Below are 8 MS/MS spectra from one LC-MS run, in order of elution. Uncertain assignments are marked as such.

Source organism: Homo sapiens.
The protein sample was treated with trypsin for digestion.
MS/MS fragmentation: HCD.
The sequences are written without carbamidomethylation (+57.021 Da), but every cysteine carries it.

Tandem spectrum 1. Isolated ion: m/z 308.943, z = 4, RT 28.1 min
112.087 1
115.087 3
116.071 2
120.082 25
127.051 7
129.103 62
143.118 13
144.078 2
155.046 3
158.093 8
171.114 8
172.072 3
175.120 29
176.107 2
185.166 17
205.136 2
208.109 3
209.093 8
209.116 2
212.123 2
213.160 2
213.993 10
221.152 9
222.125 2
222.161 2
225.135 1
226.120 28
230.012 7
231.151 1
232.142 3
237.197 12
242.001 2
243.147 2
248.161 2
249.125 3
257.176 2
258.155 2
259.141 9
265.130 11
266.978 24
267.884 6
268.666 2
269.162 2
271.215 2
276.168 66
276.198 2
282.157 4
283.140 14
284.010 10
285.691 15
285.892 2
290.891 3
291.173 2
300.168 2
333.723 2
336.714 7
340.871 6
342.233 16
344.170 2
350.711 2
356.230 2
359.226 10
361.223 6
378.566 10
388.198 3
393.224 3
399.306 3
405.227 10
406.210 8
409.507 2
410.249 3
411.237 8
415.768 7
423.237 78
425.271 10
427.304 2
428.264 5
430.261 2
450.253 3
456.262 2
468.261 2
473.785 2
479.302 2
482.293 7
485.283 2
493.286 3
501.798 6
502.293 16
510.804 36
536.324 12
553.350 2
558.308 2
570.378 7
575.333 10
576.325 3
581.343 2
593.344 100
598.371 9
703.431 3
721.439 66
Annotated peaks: imm. R-17 112.087; imm. F 120.082; int(LG-28) 143.118; int(GN-28) 144.078; y1-17 158.093; int(LG) 171.114; int(GN) 172.072; y1 175.120; a2 185.166; y3^2 212.123; b2 213.160; int(NK) 243.147; int(FT) 249.125; y2-18 258.155; y2-17 259.141; y4^2 268.666; y2 276.168; int(GNK) 300.168; y9^3 340.871; y6^2 361.223; y10^3 378.566; y3-18 405.227; y3-17 406.210; y3 423.237; y7^2 425.271; int(KKGI) 427.304; int(GNKK) 428.264; b9^2 479.302; y8^2 482.293; y9-18^2 501.798; y9-17^2 502.293; y9^2 510.804; y4 536.324; y5-18 575.333; y5 593.344; y6-18 703.431; y6 721.439
Ranking:
1. VLGNKKGIFTR [99%]
Modified residues: none; Molecular formula: C56H97N17O14; Protein match: Beta-glucuronidase (GUSB, P08236); Protein's organism: Homo sapiens; Measured neutral mass: 1231.743 Da

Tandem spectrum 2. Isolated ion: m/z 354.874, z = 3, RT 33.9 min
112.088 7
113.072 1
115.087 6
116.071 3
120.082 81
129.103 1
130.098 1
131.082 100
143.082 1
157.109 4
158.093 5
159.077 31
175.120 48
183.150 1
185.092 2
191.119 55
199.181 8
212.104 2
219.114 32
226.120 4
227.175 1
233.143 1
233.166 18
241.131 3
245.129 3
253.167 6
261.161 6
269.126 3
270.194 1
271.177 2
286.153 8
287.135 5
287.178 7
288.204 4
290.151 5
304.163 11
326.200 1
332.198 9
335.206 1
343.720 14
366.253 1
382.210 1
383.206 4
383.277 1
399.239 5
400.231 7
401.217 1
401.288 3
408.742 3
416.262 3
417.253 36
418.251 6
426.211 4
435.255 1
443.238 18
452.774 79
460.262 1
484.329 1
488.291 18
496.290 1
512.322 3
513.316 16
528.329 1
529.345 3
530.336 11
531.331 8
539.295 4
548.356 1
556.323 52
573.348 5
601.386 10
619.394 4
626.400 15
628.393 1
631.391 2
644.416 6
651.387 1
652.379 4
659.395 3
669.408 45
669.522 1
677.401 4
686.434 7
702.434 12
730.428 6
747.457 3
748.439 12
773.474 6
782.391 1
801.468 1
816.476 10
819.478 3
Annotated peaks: imm. R-17 112.088; int(AA-28) 115.087; imm. F 120.082; a2 131.082; int(AA) 143.082; y1-18 157.109; y1-17 158.093; b2 159.077; y1 175.120; int(AF-28) 191.119; int(LL-28) 199.181; b3-18 212.104; int(AF) 219.114; int(LL) 227.175; int(FL-28) 233.166; int(FL) 261.161; int(LR) 270.194; y2-18 286.153; y2-17 287.135; y4^2 287.178; int(AAF) 290.151; y2 304.163; int(AFL) 332.198; y5-17^2 335.206; y5^2 343.720; int(LLR) 383.277; int(LRE) 399.239; y6-17^2 408.742; y6^2 417.253; y3-17 443.238; y7^2 452.774; y3 460.262; y8^2 488.291; int(LLRE) 512.322; y4-17 556.323; y4 573.348; y5-17 669.408; y5 686.434; y6-17 816.476
Ranking:
1. SAAFLLRER [99%]
Modified residues: none; Molecular formula: C47H79N15O13; Protein match: Beta-glucuronidase (GUSB, P08236); Protein's organism: Homo sapiens; Measured neutral mass: 1061.600 Da

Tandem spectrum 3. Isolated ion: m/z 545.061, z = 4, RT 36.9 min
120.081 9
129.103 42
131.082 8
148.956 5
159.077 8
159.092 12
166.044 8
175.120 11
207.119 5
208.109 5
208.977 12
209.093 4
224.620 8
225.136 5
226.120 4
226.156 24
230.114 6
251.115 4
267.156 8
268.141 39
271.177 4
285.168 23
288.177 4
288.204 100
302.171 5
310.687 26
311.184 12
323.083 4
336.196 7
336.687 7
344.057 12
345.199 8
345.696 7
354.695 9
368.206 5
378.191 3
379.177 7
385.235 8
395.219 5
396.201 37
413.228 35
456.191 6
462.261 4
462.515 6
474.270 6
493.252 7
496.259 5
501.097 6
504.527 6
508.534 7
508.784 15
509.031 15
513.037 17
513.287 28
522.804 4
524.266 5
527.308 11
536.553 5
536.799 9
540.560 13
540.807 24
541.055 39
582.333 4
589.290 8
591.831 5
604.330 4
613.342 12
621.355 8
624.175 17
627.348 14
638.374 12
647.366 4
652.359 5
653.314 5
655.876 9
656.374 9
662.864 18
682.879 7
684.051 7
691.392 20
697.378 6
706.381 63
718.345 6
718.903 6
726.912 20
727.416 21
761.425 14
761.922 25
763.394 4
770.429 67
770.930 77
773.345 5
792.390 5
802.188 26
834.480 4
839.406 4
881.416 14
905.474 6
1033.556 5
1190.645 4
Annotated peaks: imm. F 120.081; y1-18 129.103; imm. W 159.092; b3^2 207.119; int(SAA) 230.114; b2-18 267.156; b2-17 268.141; b2 285.168; b5-18^2 310.687; b6-17^2 354.695; a3 385.235; b3-18 395.219; b3-17 396.201; b3 413.228; b4-17 493.252; y3 496.259; precursor-18^4 540.560; precursor-17^4 540.807; precursor-17^4 isotope 541.055; y8^2 582.333; b5-17 621.355; b5 638.374; y9-17^2 647.366; y4 652.359; y9^2 655.876; y9^2 isotope 656.374; y10-17^2 682.879; y10^2 691.392; y11^2 726.912; y11^2 isotope 727.416; y12-18^2 761.425; y12-17^2 761.922; y5-18 763.394; y12^2 770.429; y12^2 isotope 770.930; y13^2 834.480; y7-17 1033.556
Ranking:
1. QRQPKSAAFLLRERYWK [99%]
Modified residues: none; Molecular formula: C100H157N31O24; Protein match: Beta-glucuronidase (GUSB, P08236); Protein's organism: Homo sapiens; Measured neutral mass: 2176.215 Da

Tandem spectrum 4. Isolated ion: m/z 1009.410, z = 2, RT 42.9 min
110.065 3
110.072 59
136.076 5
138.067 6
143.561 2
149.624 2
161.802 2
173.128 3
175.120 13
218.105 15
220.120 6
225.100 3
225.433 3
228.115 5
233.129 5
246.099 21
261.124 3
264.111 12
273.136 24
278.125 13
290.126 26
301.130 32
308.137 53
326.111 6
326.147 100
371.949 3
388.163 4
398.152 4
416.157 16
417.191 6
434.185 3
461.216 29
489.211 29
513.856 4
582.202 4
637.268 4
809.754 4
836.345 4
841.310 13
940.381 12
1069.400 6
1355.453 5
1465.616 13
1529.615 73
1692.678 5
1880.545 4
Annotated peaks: imm. H 110.072; imm. Y 136.076; y1 175.120; int(SH) 225.100; int(YP-28) 233.129; int(YP) 261.124; int(HY-28) 273.136; int(HY) 301.130; b3-18 308.137; b3 326.147; int(SHY) 388.163; a4 461.216; b4 489.211; y6 841.310; y7 940.381; y12 1529.615; y13 1692.678
Ranking:
1. TSHYPYAEEVMQ[Deamidated]MCDR [90%]
Modified residues: deamidation on Q12; Molecular formula: C84H124N22O30S3; Protein match: Beta-glucuronidase (GUSB, P08236); Protein's organism: Homo sapiens; Measured neutral mass: 2016.805 Da

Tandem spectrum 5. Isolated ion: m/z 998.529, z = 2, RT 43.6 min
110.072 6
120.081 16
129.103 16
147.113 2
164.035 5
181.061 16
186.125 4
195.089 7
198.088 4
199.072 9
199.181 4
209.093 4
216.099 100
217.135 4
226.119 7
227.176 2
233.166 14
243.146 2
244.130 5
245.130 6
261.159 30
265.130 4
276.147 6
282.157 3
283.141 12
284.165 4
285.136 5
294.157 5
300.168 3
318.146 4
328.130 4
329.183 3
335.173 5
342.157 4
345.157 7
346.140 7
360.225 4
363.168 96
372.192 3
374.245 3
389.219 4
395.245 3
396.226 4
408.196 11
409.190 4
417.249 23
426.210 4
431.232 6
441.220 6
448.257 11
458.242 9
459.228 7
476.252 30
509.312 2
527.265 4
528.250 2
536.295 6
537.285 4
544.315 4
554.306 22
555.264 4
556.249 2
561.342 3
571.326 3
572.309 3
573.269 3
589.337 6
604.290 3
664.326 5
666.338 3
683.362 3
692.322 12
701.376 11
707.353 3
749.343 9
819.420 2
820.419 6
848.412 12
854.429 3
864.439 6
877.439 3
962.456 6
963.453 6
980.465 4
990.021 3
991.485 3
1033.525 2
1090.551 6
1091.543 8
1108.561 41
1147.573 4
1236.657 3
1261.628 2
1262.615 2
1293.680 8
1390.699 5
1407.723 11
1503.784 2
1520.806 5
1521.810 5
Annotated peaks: imm. H 110.072; imm. F 120.081; y1-18 129.103; y1 147.113; int(GK) 186.125; int(HG) 195.089; b2-18 198.088; b2-17 199.072; int(LI-28) 199.181; b2 216.099; int(PF-28) 217.135; int(LI) 227.176; y2-18 243.146; y2-17 244.130; int(PF) 245.130; y2 261.159; int(FH) 285.136; int(HGV) 294.157; int(NGK) 300.168; a3 335.173; int(FHG) 342.157; b3-18 345.157; b3-17 346.140; y3 360.225; b3 363.168; int(FLI) 374.245; int(QFL) 389.219; int(PFY) 408.196; y4 417.249; a4 448.257; b4-18 458.242; b4-17 459.228; b4 476.252; y5-17 537.285; y5 554.306; int(PFYF) 555.264; a5 561.342; b5-18 571.326; b5-17 572.309; b5 589.337; int(PFYFH) 692.322; y6 701.376; int(PFYFHG) 749.343; y7 864.439; precursor-17^2 990.021; y9-17 1091.543; y9 1108.561; y10 1236.657; y11 1293.680; y12-17 1390.699; y12 1407.723; y13-17 1503.784; y13 1520.806; y13 isotope 1521.810
Ranking:
1. SQFLINGKPFYFHGVNK [99%]
Modified residues: none; Molecular formula: C96H138N24O23; Protein match: Beta-glucuronidase (GUSB, P08236); Protein's organism: Homo sapiens; Measured neutral mass: 1995.043 Da

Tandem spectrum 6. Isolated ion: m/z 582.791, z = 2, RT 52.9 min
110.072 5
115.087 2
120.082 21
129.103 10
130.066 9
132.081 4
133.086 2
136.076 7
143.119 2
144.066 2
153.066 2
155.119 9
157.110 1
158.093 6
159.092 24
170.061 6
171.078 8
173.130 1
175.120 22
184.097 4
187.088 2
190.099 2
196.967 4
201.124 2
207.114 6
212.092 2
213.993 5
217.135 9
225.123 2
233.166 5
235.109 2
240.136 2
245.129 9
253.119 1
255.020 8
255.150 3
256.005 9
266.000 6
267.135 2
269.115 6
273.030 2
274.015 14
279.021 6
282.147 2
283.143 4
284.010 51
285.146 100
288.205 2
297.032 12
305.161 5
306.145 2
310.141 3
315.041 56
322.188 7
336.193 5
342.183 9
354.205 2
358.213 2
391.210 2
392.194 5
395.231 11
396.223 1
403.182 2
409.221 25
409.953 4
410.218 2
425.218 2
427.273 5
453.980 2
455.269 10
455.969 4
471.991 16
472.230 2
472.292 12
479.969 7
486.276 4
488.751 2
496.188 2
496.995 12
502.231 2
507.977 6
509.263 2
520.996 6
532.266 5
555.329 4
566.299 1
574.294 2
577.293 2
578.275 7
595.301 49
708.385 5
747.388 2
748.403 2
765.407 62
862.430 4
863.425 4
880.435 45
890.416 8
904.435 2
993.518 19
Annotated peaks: imm. F 120.082; a1 144.066; y1-18 157.110; y1-17 158.093; imm. W 159.092; y1 175.120; int(SF-28) 207.114; int(SF) 235.109; b2-18 267.135; b2 285.146; y2-17 305.161; y2 322.188; y3-18 391.210; y3-17 392.194; y3 409.221; y8-17^2 488.751; y4-18 577.293; y4-17 578.275; y4 595.301; y5 708.385; y6 765.407; y7-18 862.430; y7 880.435; y8 993.518
Ranking:
1. [Acetyl]-ELDGLWSFR [99%]
Modified residues: acetylation on the N-terminus; Molecular formula: C54H77N13O16; Protein match: Beta-glucuronidase (GUSB, P08236); Protein's organism: Homo sapiens; Measured neutral mass: 1163.567 Da

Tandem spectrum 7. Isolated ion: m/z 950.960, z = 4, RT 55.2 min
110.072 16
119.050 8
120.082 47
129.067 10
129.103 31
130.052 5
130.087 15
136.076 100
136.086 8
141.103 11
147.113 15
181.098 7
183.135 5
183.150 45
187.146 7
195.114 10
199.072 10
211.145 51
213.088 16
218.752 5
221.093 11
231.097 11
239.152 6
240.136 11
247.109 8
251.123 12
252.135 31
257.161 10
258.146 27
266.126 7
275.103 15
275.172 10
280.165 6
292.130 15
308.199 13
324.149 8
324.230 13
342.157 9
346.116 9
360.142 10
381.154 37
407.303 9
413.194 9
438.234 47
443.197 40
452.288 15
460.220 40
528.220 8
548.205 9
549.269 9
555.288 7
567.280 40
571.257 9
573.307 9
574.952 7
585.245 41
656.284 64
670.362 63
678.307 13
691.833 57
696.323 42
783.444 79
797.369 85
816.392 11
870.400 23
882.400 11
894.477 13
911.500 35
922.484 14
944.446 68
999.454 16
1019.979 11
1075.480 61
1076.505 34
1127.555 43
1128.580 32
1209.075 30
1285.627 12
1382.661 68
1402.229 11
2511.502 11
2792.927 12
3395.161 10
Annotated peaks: imm. H 110.072; imm. F 120.082; y1-18 129.103; y1-17 130.087; imm. Y 136.076; y1 147.113; y2-18 257.161; y2-17 258.146; y2 275.172; int(YGA) 292.130; int(PPL) 308.199; int(PII) 324.230; int(GFH) 342.157; int(TEE) 360.142; int(HQD) 381.154; int(FHQ) 413.194; y3 438.234; int(PIIQ) 452.288; int(FHQD) 528.220; y4-18 549.269; y4 567.280; y5-18 678.307; y11^2 691.833; y5 696.323; y6 797.369; y7 944.446; y8 1075.480; y10 1285.627; y11 1382.661
Ranking:
1. [Acetyl]-YQKPIIQSEYGAETIAGFHQDPPLMFTEEYQK [50%]
2. YQK[Acetyl]PIIQSEYGAETIAGFHQDPPLMFTEEYQK [40%]
Protein match: Beta-glucuronidase (GUSB, P08236); Protein's organism: Homo sapiens; Measured neutral mass: 3799.811 Da

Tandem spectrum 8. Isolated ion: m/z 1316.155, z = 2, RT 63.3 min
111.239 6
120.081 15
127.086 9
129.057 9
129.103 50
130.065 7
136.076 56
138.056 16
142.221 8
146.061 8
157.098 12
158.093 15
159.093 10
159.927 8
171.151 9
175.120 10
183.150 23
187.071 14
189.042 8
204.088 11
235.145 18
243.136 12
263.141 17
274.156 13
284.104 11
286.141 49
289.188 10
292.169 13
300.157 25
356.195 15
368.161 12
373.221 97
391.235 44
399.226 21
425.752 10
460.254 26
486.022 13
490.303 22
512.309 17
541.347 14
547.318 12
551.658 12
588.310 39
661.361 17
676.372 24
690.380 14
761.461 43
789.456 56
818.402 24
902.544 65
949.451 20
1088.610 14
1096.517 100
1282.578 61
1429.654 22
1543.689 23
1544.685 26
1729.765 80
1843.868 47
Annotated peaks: imm. F 120.081; int(VG-28) 129.103; imm. Y 136.076; int(VG) 157.098; y1-17 158.093; imm. W 159.093; y1 175.120; int(GE) 187.071; int(YV-28) 235.145; int(EL) 243.136; int(YV) 263.141; b2-18 274.156; int(VGE) 286.141; b2 292.169; int(GEL) 300.157; y3-17 356.195; y3 373.221; b3 391.235; int(VGEL) 399.226; y4 460.254; b4 490.303; b5 547.318; y5 588.310; b6 676.372; a7 761.461; b7 789.456; y7 818.402; b8 902.544; y8 949.451; b9 1088.610; y9 1096.517; y11 1282.578; y12 1429.654; y13 1543.689; y13 isotope 1544.685; y14 1729.765
Ranking:
1. KYVVGELIWNFADFMTEQSPTR [99%]
Modified residues: none; Molecular formula: C121H179N29O35S; Protein match: Beta-glucuronidase (GUSB, P08236); Protein's organism: Homo sapiens; Measured neutral mass: 2630.295 Da